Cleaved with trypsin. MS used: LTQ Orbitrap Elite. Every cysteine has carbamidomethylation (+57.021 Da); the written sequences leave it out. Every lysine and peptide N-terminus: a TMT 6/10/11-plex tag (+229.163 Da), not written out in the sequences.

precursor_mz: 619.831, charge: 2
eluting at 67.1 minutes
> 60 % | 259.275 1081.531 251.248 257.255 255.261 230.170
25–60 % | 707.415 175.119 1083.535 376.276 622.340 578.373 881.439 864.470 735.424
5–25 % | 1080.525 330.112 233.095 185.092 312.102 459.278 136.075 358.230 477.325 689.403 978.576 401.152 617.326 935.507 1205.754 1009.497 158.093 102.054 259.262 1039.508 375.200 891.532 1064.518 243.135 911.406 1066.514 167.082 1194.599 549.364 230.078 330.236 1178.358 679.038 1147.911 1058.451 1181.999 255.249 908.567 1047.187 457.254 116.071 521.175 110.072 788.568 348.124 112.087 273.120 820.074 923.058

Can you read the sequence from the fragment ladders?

The precursor sits at m/z 619.831 with charge 2+, so the neutral mass is 1237.647 Da.

y-ion ladder, read starting at the C-terminus, from H2O plus a proton (19.018):
y1 175.119: +156.101 = R
y3 375.200: +200.081 = tentatively A + E, order unknown
y5 617.326: +242.126 = tentatively E + L/I, order unknown
y7 881.439: +264.113 = tentatively T + Y, order unknown
From the end of the y ladder to the whole peptide (MH+): 357.22 = Q with the terminal +229.16

b fragments, read from the N-terminus, starting with one proton (1.007):
b1 358.230: +357.223 = Q with the terminal +229.16
b2 459.278: +101.048 = T
b3 622.340: +163.062 = Y
b4 735.424: +113.084 = L/I
b5 864.470: +129.046 = E
b6 935.507: +71.037 = A
Spacing between the final b ion and MH+ minus water: 285.14 = tentatively E + R, or V + W, order unknown

Given the precursor mass, the b ion at 935.507 and the y ion at 175.119 break bonds that are 129.04 apart: E

Answer: the peptide is QTYLEAER, with calculated mass 1237.651 Da. These steps cannot tell L from I.

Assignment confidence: confident
Ion assignments:
230.170  whole tag
175.119  y_1
622.340  b_3
881.439  y_7
864.470  b_5
735.424  b_4
459.278  b_2
136.075  imm(Y)
358.230  b_1
617.326  y_5
935.507  b_6
158.093  y_1-NH3
102.054  imm(E)
375.200  y_3
330.236  a_1
112.087  imm(R-NH3)